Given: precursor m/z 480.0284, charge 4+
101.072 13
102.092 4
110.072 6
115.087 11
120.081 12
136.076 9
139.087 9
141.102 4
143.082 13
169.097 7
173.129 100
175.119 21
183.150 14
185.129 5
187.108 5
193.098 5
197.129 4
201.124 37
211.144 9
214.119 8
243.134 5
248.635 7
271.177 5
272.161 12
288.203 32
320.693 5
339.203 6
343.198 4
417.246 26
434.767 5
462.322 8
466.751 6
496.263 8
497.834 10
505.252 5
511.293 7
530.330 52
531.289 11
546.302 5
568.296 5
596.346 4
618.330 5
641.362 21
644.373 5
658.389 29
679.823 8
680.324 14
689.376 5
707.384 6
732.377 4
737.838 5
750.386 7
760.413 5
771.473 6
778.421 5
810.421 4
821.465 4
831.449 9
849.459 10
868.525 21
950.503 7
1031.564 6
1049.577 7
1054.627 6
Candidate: SLAAALAQHSVPLQLELR
Confidence in the match: secure
Mass error: +0.1 ppm | Intensity explained: 72% | Bonds covered: 13 of 17 | From protein: Tumor necrosis factor receptor type 1-associated DEATH domain protein (TRADD, Q15628) | Residues: 102-119 | Organism: Homo sapiens | Observed mass: 1916.084 Da | Order taken from the database: S1-L2, A5-Q8
Identified fragments:
101.072 13 imm Q
102.092 4 unknown
110.072 6 imm H
115.087 11 internal AA-CO
120.081 12 unknown
136.076 9 unknown
139.087 9 unknown
141.102 4 unknown
143.082 13 internal AA
169.097 7 internal SV-H2O
173.129 100 a2
175.119 21 y1
183.150 14 internal PL-CO
185.129 5 internal LA
187.108 5 internal SV
193.098 5 unknown
197.129 4 internal VP
201.124 37 b2
211.144 9 internal PL
214.119 8 internal AAA
243.134 5 internal LE
248.635 7 unknown
271.177 5 y2-NH3
272.161 12 b3
288.203 32 y2
320.693 5 y5-H2O 2+
339.203 6 internal PLQ
343.198 4 b4
417.246 26 y3
434.767 5 y7 2+
462.322 8 unknown
466.751 6 b10-H2O 2+
496.263 8 unknown
497.834 10 unknown
505.252 5 unknown
511.293 7 unknown
530.330 52 y4
531.289 11 unknown
546.302 5 unknown
568.296 5 unknown
596.346 4 y10 2+
618.330 5 unknown
641.362 21 y5-NH3
644.373 5 unknown
658.389 29 y5
679.823 8 unknown
680.324 14 unknown
689.376 5 unknown
707.384 6 unknown
732.377 4 unknown
737.838 5 unknown
750.386 7 unknown
760.413 5 unknown
771.473 6 y6
778.421 5 unknown
810.421 4 unknown
821.465 4 unknown
831.449 9 unknown
849.459 10 unknown
868.525 21 y7
950.503 7 b10
1031.564 6 b11-H2O
1049.577 7 b11
1054.627 6 y9

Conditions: Sample origin: Homo sapiens. Experimental condition: material: kidney tissue; method: LC-MS/MS, Q Exactive HF. The peptides result from digestion with trypsin. Ions fragmented via HCD.